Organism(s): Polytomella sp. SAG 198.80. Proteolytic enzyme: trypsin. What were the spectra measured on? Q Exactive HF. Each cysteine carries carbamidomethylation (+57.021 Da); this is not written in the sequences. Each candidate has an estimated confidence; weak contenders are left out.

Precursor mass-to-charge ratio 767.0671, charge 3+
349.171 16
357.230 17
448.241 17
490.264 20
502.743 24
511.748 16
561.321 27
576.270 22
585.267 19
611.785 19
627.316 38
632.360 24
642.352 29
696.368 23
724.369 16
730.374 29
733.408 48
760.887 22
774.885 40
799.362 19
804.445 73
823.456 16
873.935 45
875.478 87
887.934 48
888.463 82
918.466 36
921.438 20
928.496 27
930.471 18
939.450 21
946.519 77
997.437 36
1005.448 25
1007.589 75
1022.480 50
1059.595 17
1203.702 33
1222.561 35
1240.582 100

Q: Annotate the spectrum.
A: y3 349.171; y4 448.241; b9-H2O^2 511.748; y5 561.321; b10-H2O^2 576.270; b10^2 585.267; b11-H2O^2 611.785; y6 632.360; a6 696.368; b6 724.369; y7 733.408; b15-H2O^2 774.885; y8 804.445; y9 875.478; b8-H2O 921.438; y10-H2O 928.496; b8 939.450; y10 946.519; b9-H2O 1022.480; y11 1059.595; b11-H2O 1222.561; b11 1240.582

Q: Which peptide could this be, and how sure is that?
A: {"AFTKFENTTEALAAATALVDSK": "99%"}

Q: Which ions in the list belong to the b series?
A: b6, b8, b10 and b11.

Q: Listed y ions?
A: y3, y4, y5, y6, y7, y8, y9, y10 and y11.